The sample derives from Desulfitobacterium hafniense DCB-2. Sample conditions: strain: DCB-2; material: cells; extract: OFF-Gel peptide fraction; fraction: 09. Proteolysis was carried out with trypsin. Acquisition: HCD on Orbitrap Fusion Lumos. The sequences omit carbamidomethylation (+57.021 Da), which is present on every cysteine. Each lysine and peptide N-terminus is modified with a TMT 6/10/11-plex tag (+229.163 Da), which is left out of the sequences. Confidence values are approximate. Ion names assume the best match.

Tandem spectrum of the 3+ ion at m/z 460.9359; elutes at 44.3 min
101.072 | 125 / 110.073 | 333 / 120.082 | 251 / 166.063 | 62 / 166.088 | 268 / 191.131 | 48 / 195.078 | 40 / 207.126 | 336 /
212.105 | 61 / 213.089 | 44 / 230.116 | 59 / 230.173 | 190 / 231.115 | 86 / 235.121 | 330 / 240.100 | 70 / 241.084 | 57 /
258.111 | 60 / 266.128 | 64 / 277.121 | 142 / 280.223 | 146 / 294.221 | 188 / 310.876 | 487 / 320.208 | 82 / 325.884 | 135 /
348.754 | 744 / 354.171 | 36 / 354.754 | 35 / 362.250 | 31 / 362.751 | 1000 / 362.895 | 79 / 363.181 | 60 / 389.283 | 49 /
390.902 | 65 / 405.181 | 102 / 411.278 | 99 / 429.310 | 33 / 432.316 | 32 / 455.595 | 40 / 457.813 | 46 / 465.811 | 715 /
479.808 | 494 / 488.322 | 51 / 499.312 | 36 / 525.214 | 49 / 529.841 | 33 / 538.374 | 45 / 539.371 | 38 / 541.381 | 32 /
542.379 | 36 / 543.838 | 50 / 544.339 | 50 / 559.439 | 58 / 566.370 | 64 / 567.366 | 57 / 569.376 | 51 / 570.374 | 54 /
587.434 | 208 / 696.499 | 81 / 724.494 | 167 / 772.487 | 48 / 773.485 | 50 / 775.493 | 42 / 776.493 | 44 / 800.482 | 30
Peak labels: 166.088 [y1] | 587.434 [b1] | 294.221 [b1(2+)] | 724.494 [b2] | 362.751 [b2(2+)] | 411.278 [b3(2+)] | 479.808 [b4(2+)] | 543.838 [b5(2+)] | 277.121 [y2-18] | 405.181 [y3-18] | 559.439 [a1] | 696.499 [a2] | 363.181 [internal PHQ] | 101.072 [Imm-Q] | 110.073 [Imm-H] | 120.082 [Imm-F] | 230.173 [cleaved tag] | 544.339 [b5(2+) 13C]
Rank 1: KHPHQEF, 95%
Modified residues: only the fixed ones; Calculated monoisotopic mass: 1379.7716 Da; Mass error: +10.3 ppm; Bonds covered: 6 of 6; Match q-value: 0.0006; Species: Desulfitobacterium hafniense; Neutral mass: 1379.786 Da